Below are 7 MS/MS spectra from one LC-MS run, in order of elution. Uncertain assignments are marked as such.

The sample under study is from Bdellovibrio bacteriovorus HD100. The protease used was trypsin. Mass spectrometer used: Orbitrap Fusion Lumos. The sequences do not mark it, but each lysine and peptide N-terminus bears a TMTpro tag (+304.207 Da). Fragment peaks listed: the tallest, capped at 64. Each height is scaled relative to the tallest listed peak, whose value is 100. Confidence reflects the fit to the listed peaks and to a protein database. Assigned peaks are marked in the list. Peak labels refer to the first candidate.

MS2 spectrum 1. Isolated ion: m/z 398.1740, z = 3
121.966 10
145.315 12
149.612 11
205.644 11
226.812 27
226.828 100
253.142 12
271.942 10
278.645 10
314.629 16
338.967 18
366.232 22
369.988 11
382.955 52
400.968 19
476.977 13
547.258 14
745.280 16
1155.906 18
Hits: no confident match
Neutral mass: 1191.500 Da

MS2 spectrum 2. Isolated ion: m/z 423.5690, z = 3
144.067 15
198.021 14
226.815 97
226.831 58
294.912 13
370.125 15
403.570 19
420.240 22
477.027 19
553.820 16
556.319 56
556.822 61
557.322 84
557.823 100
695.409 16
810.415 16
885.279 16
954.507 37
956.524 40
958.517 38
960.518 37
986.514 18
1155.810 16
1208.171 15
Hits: none found
Neutral mass: 1267.685 Da

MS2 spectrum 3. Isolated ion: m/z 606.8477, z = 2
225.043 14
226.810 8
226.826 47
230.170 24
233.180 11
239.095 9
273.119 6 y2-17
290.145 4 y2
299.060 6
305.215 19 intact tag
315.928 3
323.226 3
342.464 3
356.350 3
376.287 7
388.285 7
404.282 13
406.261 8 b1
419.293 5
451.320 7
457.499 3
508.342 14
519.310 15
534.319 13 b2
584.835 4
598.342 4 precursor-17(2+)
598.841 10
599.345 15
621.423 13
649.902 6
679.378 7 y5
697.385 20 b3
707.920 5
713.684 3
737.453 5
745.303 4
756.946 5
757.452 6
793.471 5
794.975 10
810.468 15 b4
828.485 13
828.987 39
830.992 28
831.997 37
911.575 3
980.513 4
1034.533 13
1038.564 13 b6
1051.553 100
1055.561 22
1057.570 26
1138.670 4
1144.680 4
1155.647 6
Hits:
- TQYLIDR - 85%
Chemical formula: C48[13C]7H90N12[15N]2O16 | Precursor error: -2.2 ppm | Matched intensity: 15% | Neutral mass: 1211.681 Da

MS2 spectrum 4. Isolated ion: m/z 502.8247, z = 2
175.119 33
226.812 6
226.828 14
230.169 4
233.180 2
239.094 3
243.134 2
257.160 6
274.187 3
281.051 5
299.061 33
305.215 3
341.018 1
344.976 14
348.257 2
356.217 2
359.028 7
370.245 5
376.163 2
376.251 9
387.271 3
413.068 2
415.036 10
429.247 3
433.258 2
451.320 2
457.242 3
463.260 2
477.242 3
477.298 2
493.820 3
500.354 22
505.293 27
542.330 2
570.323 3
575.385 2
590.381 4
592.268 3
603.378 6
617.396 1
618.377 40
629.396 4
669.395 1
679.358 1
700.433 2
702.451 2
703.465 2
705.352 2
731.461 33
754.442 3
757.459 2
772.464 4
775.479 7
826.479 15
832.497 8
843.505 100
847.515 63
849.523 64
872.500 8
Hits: unknown
Neutral mass: 1003.635 Da

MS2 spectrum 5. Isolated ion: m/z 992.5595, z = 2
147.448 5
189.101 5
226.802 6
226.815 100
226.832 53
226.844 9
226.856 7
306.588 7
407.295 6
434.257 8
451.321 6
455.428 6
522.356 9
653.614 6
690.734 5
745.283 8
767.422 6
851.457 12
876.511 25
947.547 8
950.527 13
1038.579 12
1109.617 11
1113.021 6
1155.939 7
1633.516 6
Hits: unassigned
Neutral mass: 1983.104 Da

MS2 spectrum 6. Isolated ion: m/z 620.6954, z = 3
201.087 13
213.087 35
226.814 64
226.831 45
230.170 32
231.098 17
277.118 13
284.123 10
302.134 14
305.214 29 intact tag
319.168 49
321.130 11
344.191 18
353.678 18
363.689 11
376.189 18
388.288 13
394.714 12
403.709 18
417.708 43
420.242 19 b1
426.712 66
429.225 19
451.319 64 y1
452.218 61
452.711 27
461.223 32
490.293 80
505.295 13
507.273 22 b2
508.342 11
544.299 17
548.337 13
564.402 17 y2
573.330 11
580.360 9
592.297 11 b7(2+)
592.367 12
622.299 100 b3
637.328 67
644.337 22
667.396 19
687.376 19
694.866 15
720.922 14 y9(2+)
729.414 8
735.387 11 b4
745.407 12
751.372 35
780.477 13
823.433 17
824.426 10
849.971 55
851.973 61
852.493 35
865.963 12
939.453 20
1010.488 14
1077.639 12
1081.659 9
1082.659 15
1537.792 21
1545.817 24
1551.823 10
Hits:
- DSDIRYEILK - 90%
Chemical formula: C71[13C]14H140N16[15N]4O25 | Precursor error: -0.3 ppm | Matched intensity: 18% | Neutral mass: 1859.064 Da

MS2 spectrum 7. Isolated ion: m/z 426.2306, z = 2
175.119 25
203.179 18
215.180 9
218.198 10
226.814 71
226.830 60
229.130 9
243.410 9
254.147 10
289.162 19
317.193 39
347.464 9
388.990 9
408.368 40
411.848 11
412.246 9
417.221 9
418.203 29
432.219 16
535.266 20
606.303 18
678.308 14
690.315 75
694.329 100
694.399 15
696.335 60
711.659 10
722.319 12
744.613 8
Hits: none found
Neutral mass: 850.447 Da